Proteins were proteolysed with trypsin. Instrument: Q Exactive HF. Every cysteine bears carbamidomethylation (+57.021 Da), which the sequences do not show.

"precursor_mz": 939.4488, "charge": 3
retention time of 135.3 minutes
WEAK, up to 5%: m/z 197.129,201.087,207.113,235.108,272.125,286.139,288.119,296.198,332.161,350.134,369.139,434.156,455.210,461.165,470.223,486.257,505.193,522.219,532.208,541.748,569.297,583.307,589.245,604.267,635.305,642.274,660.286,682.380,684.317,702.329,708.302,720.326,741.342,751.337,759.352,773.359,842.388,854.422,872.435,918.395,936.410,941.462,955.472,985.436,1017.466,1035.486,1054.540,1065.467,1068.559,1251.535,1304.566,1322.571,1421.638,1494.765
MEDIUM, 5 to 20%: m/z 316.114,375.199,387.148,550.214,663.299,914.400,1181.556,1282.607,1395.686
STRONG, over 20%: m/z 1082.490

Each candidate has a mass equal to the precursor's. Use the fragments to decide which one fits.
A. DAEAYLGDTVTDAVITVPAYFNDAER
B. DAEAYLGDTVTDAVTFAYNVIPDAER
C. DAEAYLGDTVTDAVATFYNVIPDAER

Pick A, DAEAYLGDTVTDAVITVPAYFNDAER. The matched b and y ions number 19 for A, 12 for B and 12 for C.

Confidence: 99%
Ions assigned:
375.199 y_3
604.267 y_5
751.337 y_6
914.400 y_7
985.436 y_8
1082.490 y_9
541.748 y_9^2
1181.556 y_10
1282.607 y_11
1395.686 y_12
1494.765 y_13
316.114 b_3
387.148 b_4
550.214 b_5
663.299 b_6
720.326 b_7
1251.535 b_12
1322.571 b_13
1421.638 b_14
1065.467 y_9-NH3
369.139 b_4-H2O
532.208 b_5-H2O
1304.566 b_13-H2O
288.119 a_3
522.219 a_5
635.305 a_6
197.129 int(VP)
201.087 int(AE)
207.113 int(AY-CO)
235.108 int(AY)
272.125 int(AEA)
286.139 int(LGD)
332.161 int(PAY)
708.302 int(PAYFND)